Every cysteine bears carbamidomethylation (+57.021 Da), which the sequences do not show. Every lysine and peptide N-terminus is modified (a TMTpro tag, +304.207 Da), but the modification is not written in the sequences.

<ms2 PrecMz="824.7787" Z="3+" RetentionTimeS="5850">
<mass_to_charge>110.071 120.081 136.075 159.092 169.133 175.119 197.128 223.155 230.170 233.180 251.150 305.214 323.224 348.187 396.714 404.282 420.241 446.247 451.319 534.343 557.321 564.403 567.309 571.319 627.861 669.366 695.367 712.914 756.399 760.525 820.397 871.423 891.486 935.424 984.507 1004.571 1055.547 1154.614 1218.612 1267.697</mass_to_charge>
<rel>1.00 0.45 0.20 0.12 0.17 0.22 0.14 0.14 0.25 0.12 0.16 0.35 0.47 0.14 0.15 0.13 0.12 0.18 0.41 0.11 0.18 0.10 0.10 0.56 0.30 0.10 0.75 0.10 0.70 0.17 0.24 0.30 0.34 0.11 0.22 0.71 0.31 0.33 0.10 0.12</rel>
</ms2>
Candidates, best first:
1. DFQPVLHLVALN[+0.9840]SPLSGGM[+15.9949]R (confidence 0.65)
2. DFQPVLHLVALN[+0.9840]SP[+15.9949]LSGGMR (confidence 0.30)
Same sequence; the site is what is uncertain.
Source protein: Collagen alpha-1(XVIII) chain (COL18A1, P39060)
Location: 1576-1595
Observed mass: 2471.314 Da
Fragment ions for the first candidate: imm(H) at 110.071, imm(F) at 120.081, internal PV-CO at 169.133, y1 at 175.119, internal PV at 197.128, internal LH-CO at 223.155, internal LH at 251.150, whole tag at 305.214, b1 at 420.241, b2 at 567.309, b7^2+ at 571.319, b8^2+ at 627.861, y7-CH4SO at 669.366, b3 at 695.367, b10^2+ at 712.914, y8-CH4SO at 756.399, y8 at 820.397, y9-CH4SO at 871.423, b5 at 891.486, y9 at 935.424, y10-CH4SO at 984.507, b6 at 1004.571, y11-CH4SO at 1055.547, y12-CH4SO at 1154.614, y12 at 1218.612, y13-CH4SO at 1267.697

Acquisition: Species: Homo sapiens. Protein digestion was performed with trypsin. Instrument and fragmentation method: Orbitrap Exploris 480, HCD.